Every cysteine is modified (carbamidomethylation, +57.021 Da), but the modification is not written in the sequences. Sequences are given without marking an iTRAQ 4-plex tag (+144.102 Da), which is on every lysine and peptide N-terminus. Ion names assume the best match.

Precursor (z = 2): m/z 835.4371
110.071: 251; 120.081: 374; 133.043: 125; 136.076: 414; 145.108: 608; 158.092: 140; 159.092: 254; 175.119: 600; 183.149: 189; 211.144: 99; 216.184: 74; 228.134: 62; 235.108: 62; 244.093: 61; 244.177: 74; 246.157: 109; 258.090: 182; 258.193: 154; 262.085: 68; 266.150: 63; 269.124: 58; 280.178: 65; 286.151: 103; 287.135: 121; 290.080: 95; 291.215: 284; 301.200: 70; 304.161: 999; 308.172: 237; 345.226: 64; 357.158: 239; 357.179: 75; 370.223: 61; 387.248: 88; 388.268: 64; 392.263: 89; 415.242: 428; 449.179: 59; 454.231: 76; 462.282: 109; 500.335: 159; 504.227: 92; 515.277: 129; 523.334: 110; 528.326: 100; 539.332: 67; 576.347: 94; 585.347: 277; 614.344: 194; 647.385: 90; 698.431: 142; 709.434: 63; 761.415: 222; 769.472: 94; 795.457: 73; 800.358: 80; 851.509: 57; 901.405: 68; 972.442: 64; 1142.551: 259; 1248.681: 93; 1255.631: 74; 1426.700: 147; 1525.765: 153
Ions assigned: 175.119 y1 +R, 304.161 y2 +E, 800.358 y6, 901.405 y7 +T, 972.442 y8 +A, 1142.551 y10 +GL, 1255.631 y11 +L, 1426.700 y13 +GN, 244.177 b1 +V, 301.200 b2 +G, 415.242 b3 +N, 528.326 b4 +L, 585.347 b5 +G, 698.431 b6 +L, 769.472 b7 +A, 158.092 y1-NH3, 286.151 y2-H2O, 287.135 y2-NH3, 216.184 a1, 387.248 a3, 500.335 a4, 228.134 int. NL, 235.108 int. SF, 120.081 imm F, 145.108 whole tag
Best match: VGNLGLATSFFN(deam)ER 99%
Share of listed intensity explained: 51% | Backbone bonds with an ion: 10 of 13 | Residues whose order the peaks leave open: S9-N12

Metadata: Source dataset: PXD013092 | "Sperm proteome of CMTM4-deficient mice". The analysed material came from Mus musculus. Sample details: material: sperm; itraq mix: Cmtm4 knockout and wild type. Protease for the digest: trypsin. Mass spectrometer used: Q Exactive.